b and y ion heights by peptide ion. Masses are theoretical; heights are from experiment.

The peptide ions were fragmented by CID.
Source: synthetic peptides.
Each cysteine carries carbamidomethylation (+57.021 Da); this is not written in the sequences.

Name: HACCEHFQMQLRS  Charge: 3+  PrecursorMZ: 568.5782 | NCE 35
(185.071 1) <b3^2>
(188.121 1) <y3^2>
(209.103 18) <b2>
(252.150 1) <y4^2>
(262.151 3) <y2>
(265.086 1) <b4^2>
(329.607 1) <b5^2>
(369.134 7) <b3>
(375.235 10) <y3>
(398.137 67) <b6^2>
(455.234 9) <y7^2>
(471.671 18) <b7^2>
(503.294 18) <y4>
(523.764 23) <y8^2>
(529.165 6) <b4>
(535.700 23) <b8^2>
(588.285 2) <y9^2>
(601.220 7) <b9^2>
(634.334 41) <y5>
(658.207 22) <b5>
(665.250 10) <b10^2>
(668.300 12) <y10^2>
(721.792 3) <b11^2>
(748.316 81) <y11^2>
(762.393 46) <y6>
(783.834 100) <y12^2>
(795.266 21) <b6>
(799.842 1) <b12^2>
(909.461 33) <y7>
(942.335 3) <b7>
(1046.520 4) <y8>
(1070.393 1) <b8>
(1175.563 1) <y9>
(1201.434 1) <b9>
(1335.593 1) <y10>

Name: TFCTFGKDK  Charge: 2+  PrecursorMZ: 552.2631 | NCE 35
(224.132 1) <y4^2>
(249.123 16) <b2>
(262.140 8) <y2>
(348.190 1) <y6^2>
(390.235 2) <y3>
(409.154 5) <b3>
(428.205 53) <y7^2>
(447.256 15) <y4>
(479.210 2) <b8^2>
(501.739 29) <y8^2>
(510.202 3) <b4>
(594.325 21) <y5>
(657.270 1) <b5>
(695.372 43) <y6>
(714.292 1) <b6>
(842.387 2) <b7>
(855.403 100) <y7>
(957.413 13) <b8>
(1002.471 1) <y8>

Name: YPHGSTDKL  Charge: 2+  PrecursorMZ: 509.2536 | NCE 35
(260.197 1) <y2>
(261.123 1) <b2>
(282.155 1) <y5^2>
(310.666 1) <y6^2>
(375.224 1) <y3>
(379.196 100) <y7^2>
(379.659 100) <b7^2>
(398.182 1) <b3>
(427.722 2) <y8^2>
(443.706 5) <b8^2>
(455.204 1) <b4>
(476.271 1) <y4>
(542.236 1) <b5>
(563.304 1) <y5>
(620.325 3) <y6>
(643.283 1) <b6>
(757.384 3) <y7>
(758.310 4) <b7>
(854.437 1) <y8>
(886.405 1) <b8>

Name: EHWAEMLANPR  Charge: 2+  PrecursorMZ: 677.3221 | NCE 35
(267.109 22) <b2>
(272.172 41) <y2>
(327.138 2) <b5^2>
(351.192 1) <y6^2>
(386.215 50) <y3>
(415.713 1) <y7^2>
(449.200 1) <b7^2>
(451.232 9) <y8^2>
(453.188 29) <b3>
(457.252 44) <y4>
(524.225 12) <b4>
(544.271 8) <y9^2>
(570.336 40) <y5>
(590.266 3) <b10^2>
(612.801 17) <y10^2>
(653.268 48) <b5>
(701.376 49) <y6>
(784.308 17) <b6>
(830.419 52) <y7>
(897.392 22) <b7>
(901.456 70) <y8>
(968.429 33) <b8>
(1082.472 29) <b9>
(1087.535 100) <y9>
(1179.525 5) <b10>
(1224.594 1) <y10>

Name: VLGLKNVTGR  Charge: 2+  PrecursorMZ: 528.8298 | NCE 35
(175.119 4) <y1>
(213.160 11) <b2>
(232.140 7) <y2>
(256.184 1) <b5^2>
(270.181 17) <b3>
(313.205 1) <b6^2>
(333.188 8) <y3>
(337.701 5) <y6^2>
(383.265 14) <b4>
(394.243 5) <y7^2>
(413.263 5) <b8^2>
(422.754 55) <y8^2>
(432.257 12) <y4>
(479.296 18) <y9^2>
(511.360 100) <b5>
(546.299 34) <y5>
(625.403 7) <b6>
(674.394 28) <y6>
(724.472 5) <b7>
(787.478 5) <y7>
(825.519 4) <b8>
(844.500 29) <y8>
(882.541 4) <b9>
(957.584 1) <y9>